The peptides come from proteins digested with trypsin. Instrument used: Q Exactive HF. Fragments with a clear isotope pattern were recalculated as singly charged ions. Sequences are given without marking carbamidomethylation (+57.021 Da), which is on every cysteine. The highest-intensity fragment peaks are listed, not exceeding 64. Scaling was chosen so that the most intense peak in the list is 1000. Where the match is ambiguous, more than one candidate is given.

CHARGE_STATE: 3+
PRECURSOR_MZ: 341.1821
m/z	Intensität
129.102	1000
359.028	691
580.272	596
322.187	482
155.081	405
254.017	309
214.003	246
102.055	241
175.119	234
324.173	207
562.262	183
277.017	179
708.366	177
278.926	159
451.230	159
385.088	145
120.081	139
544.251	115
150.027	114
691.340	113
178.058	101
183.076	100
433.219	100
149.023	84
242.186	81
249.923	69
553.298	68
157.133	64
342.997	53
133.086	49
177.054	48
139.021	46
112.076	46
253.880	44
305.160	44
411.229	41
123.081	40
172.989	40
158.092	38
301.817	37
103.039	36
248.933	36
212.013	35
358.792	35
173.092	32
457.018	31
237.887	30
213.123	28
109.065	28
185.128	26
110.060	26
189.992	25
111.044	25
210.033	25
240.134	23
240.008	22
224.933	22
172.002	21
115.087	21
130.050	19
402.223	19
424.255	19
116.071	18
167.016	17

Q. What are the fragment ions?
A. 175.119 is y1, 322.187 is y2, 451.230 is y3, 580.272 is y4, 708.366 is y5, 411.229 is y6^2, 158.092 is y1-17, 305.160 is y2-17, 433.219 is y3-18, 562.262 is y4-18, 691.340 is y5-17, 402.223 is y6-18^2, 183.076 is b2-18, 424.255 is b4-18, 213.123 is b4-17^2, 553.298 is b5-18, 102.055 is a1, 173.092 is a2, 120.081 is Imm-F

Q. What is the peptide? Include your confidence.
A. EALKEEFR
Confidence: 0.99
Alternatives: none in contention